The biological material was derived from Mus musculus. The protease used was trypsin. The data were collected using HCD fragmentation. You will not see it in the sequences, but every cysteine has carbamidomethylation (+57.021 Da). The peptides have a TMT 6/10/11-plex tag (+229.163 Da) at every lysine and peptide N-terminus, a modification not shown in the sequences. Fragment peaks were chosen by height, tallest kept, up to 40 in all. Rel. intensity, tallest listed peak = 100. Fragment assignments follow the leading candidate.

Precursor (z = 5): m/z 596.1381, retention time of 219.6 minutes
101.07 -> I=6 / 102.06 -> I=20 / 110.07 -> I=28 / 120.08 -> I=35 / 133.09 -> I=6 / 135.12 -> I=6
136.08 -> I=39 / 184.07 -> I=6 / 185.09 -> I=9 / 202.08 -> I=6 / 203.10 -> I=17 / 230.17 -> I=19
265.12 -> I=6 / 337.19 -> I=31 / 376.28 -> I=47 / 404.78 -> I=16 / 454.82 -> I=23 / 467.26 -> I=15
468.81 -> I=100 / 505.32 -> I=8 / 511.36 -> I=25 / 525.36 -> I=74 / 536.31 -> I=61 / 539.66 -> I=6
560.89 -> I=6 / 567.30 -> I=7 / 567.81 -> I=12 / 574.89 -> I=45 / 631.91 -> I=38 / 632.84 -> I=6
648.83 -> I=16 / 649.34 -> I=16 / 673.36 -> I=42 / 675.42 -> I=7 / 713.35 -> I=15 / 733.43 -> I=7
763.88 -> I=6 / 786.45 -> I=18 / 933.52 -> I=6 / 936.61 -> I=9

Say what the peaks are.
376.28: y(1)
536.31: y(2)
673.36: y(3)
337.19: y(3)^2
786.45: y(4)
933.52: y(5)
467.26: y(5)^2
567.30: y(7)^2
648.83: y(8)^2
713.35: y(9)^2
763.88: y(10)^2
404.78: b(5)^2
936.61: b(6)
468.81: b(6)^2
525.36: b(7)^2
574.89: b(8)^2
631.91: b(9)^2
675.42: b(10)^2
184.07: int(NS-H2O)
185.09: int(TT-H2O)
202.08: int(NS)
203.10: int(TT)
101.07: immonium Q
102.06: immonium E
110.07: immonium H
120.08: immonium F
136.08: immonium Y
230.17: intact tag
649.34: y(8)^2 13C

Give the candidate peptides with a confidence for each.
RPLVLQLVNSTTEYAEFLHCK (0.99)

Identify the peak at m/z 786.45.
Ion y(4) is the peak at m/z 786.45: the last 4 residues (LHCK), charge 1+.

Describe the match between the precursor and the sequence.
That is an error of +7.8 ppm, since the calculated m/z is 596.1334.

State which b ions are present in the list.
b5, b6, b7, b8, b9 and b10.